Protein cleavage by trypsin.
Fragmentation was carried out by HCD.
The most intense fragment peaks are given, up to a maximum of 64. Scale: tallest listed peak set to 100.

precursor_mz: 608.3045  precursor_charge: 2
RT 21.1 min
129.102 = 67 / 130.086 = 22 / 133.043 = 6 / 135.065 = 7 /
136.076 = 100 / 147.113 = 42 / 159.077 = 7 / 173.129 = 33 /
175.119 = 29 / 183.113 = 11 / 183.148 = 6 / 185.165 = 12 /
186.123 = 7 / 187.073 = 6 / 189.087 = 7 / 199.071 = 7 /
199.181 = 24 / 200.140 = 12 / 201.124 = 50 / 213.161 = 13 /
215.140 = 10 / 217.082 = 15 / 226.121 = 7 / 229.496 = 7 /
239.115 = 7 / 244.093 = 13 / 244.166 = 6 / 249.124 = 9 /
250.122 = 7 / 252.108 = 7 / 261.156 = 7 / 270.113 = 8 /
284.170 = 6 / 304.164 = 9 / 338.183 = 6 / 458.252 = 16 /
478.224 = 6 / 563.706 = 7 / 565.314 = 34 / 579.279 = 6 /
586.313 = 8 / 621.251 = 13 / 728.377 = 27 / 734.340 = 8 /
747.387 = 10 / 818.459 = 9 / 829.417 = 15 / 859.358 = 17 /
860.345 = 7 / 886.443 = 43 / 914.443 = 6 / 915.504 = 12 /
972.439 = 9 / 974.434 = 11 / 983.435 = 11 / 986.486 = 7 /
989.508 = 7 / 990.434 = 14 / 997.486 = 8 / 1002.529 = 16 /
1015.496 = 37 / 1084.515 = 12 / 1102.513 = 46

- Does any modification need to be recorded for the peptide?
  No, none.

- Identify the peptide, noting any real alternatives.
  ISEGTYGAVYR
Assignment confidence: 99%
Competing matches: none

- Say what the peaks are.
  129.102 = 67 [none] / 130.086 = 22 [none] / 133.043 = 6 [none] / 135.065 = 7 [none] /
136.076 = 100 [imm Y] / 147.113 = 42 [none] / 159.077 = 7 [int GT] / 173.129 = 33 [a2] /
175.119 = 29 [y1] / 183.113 = 11 [b2-H2O] / 183.148 = 6 [none] / 185.165 = 12 [none] /
186.123 = 7 [none] / 187.073 = 6 [int EG] / 189.087 = 7 [int SE-CO] / 199.071 = 7 [int SE-H2O] /
199.181 = 24 [none] / 200.140 = 12 [none] / 201.124 = 50 [b2] / 213.161 = 13 [none] /
215.140 = 10 [none] / 217.082 = 15 [int SE] / 226.121 = 7 [none] / 229.496 = 7 [none] /
239.115 = 7 [none] / 244.093 = 13 [none] / 244.166 = 6 [none] / 249.124 = 9 [none] /
250.122 = 7 [none] / 252.108 = 7 [none] / 261.156 = 7 [none] / 270.113 = 8 [none] /
284.170 = 6 [none] / 304.164 = 9 [none] / 338.183 = 6 [y2] / 458.252 = 16 [none] /
478.224 = 6 [none] / 563.706 = 7 [none] / 565.314 = 34 [y5] / 579.279 = 6 [none] /
586.313 = 8 [none] / 621.251 = 13 [none] / 728.377 = 27 [y6] / 734.340 = 8 [none] /
747.387 = 10 [none] / 818.459 = 9 [none] / 829.417 = 15 [y7] / 859.358 = 17 [none] /
860.345 = 7 [none] / 886.443 = 43 [y8] / 914.443 = 6 [none] / 915.504 = 12 [none] /
972.439 = 9 [none] / 974.434 = 11 [none] / 983.435 = 11 [none] / 986.486 = 7 [none] /
989.508 = 7 [none] / 990.434 = 14 [none] / 997.486 = 8 [y9-H2O] / 1002.529 = 16 [none] /
1015.496 = 37 [y9] / 1084.515 = 12 [y10-H2O] / 1102.513 = 46 [y10]

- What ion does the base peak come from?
  At m/z 136.076: imm Y, corresponding to the immonium ion of tyrosine.